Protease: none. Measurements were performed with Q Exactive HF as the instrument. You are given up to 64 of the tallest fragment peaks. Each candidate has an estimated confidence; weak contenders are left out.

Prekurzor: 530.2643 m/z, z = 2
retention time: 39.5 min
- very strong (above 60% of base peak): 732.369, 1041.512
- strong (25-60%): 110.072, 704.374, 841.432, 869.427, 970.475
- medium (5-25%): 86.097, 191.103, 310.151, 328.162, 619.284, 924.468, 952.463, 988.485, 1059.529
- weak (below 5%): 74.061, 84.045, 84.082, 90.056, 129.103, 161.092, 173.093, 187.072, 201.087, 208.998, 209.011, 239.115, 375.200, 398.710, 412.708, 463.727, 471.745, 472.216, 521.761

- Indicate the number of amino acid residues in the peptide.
  Residue count: 9.

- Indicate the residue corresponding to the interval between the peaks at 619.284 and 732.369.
  The match is leucine or isoleucine (L/I): gap 113.085, residue mass 113.084.

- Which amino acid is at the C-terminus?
  Alanine, written A.

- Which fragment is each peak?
  90.056 → y1
191.103 → y2
328.162 → y3
988.485 → y8
201.087 → b2
472.216 → b4
619.284 → b5
732.369 → b6
869.427 → b7
970.475 → b8
310.151 → y3-18
841.432 → y7-18
952.463 → b8-18
173.093 → a2
704.374 → a6
1059.529 → precursor
239.115 → internal HT
74.061 → immonium T
84.045 → immonium E-18
86.097 → immonium L/I
110.072 → immonium H

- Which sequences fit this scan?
  AERDFIHTA
Estimated confidence: 99%
Next best: n/a

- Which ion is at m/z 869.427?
  You are looking at b7 at m/z 869.427, which corresponds to the first 7 residues (AERDFIH), charge 1+.

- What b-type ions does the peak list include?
  b2, b4, b5, b6, b7 and b8.